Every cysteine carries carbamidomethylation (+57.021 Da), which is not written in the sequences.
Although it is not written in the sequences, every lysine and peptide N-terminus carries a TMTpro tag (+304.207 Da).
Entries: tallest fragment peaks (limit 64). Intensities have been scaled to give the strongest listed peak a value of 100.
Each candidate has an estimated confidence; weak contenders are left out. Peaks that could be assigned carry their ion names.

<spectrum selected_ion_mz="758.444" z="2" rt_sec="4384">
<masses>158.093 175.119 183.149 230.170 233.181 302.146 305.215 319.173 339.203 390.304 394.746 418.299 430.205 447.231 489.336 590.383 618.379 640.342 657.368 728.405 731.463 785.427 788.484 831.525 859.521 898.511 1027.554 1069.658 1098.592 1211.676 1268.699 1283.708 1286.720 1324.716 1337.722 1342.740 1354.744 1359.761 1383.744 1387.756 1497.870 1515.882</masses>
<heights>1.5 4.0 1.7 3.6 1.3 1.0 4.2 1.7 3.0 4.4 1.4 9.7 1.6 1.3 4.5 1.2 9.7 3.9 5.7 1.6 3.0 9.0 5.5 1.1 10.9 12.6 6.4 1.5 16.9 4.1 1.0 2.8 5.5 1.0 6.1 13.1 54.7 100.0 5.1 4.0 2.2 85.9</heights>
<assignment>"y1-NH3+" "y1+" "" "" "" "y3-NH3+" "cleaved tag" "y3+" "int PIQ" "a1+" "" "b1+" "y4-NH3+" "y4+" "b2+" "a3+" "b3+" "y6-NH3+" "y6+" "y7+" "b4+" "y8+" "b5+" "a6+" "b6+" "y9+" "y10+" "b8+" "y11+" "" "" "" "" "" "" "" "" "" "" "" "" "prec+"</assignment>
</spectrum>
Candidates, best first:
1) LAEIGAPIQGSR: 99%
Calculated mass: 1514.8741 Da | Bond coverage: 9 of 11 | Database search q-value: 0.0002 | Source protein: Splicing factor 3b, subunit 2 (Predicted), isoform CRA_a (Sf3b2, A6HZ38)

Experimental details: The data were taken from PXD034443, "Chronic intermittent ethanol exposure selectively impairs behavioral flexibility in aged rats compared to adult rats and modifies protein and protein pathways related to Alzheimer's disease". The sample analysed here came from Rattus norvegicus. Sample conditions: material: hippocampus; time: young adult (8 weeks old at start); tmt mix: ethanol gavage and water gavage rats; fraction: 5. The peptides come from proteins digested with trypsin. Instrument | Q Exactive HF.